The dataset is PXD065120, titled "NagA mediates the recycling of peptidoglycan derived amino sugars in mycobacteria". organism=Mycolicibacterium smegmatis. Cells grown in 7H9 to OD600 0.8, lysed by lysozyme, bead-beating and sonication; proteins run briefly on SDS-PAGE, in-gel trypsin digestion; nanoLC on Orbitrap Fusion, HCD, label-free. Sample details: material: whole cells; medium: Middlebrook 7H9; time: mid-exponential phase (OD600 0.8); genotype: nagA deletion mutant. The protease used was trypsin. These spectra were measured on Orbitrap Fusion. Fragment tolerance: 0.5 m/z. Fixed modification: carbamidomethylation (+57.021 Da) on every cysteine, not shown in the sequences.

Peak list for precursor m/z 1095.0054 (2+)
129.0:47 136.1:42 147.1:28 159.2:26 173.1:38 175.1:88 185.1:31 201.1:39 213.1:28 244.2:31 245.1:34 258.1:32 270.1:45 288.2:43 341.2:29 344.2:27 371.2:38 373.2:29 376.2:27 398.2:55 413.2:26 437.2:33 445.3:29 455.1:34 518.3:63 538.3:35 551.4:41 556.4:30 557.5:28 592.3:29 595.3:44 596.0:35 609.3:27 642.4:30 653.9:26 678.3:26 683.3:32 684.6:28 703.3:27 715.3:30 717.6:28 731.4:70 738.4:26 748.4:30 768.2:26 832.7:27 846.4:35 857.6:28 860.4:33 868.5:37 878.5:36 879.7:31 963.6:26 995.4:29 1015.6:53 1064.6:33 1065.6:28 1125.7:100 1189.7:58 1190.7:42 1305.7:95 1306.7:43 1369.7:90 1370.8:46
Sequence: EATGPDGQPM[+15.9949]PM[+15.9949]VDNVMVLR
Confidence: strong, 90%
Chemical formula: C90H149N25O32S3
Mass error: -0.0 ppm
Bond coverage: 8 of 19
Protein: Methyltransferase type 11 (MSMEI_4202, I7GD84)
Residues: 496-515
Measured neutral mass: 2187.996 Da
Peak annotations:
173.1,a2
175.1,y1
201.1,b2
270.1,y2-H2O
288.2,y2
341.2,b4-H2O
518.3,y4
595.3,y10++
717.6,y12++
731.4,y6
738.4,b8-H2O
846.4,y7
995.4,y18++
1189.7,y10
1190.7,y10 M+1